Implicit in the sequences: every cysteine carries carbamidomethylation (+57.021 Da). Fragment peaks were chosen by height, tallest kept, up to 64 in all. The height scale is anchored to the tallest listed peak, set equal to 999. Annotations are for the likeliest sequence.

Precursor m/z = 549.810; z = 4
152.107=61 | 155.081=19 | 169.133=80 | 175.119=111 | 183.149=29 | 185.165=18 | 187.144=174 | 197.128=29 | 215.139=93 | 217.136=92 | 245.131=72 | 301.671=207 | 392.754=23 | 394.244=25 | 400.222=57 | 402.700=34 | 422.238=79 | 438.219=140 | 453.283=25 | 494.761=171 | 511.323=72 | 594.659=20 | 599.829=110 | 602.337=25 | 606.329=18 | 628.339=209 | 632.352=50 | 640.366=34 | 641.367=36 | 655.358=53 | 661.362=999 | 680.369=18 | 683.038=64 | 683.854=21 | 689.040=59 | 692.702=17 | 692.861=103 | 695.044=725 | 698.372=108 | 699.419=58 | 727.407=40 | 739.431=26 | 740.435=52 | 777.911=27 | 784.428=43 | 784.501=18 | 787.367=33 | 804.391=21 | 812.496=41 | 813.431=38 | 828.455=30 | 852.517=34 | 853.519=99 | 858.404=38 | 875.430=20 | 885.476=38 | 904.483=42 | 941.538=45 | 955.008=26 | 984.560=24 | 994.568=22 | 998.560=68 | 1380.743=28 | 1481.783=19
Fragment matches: 661.362 y19+++; 695.044 y20+++; 628.339 y12++; 301.671 y5++; 187.144 a2+; 494.761 y9++; 438.219 y8++; 175.119 y1+; 599.829 y11++; 692.861 y13++; 215.139 b2+; 998.560 b10+; 699.419 b7+; 400.222 y11+++; 740.435 b15++; 632.352 y18+++; 941.538 b9+; 812.496 b8+; 813.431 y16++; 858.404 y8-NH3+; 402.700 y7++; 787.367 y7-NH3+; 197.128 b2-H2O+; 777.911 y15++; 602.337 y5+; 683.854 y13-H2O++; 804.391 y7+; 875.430 y8+; 594.659 y17+++; 155.081 internal-GP; 784.501 a8+
Assignment: LTSLRAGIEGPLLASDVGRDR
Reliability: 99%
Not ruled out: none
Modifications: none
Chemical formula: C93H162N30O31
Calculated mass: 2195.2022 Da
Matched intensity: 72%
Backbone bonds with an ion: 16 of 20
Protein's organism: Homo sapiens
Order taken from the database: P11-L12, V17-D20

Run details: The sample was sourced from Homo sapiens. Recorded for this sample: strain: HEK293T; material: cells. Protease: trypsin. MS2 fragmentation method: HCD.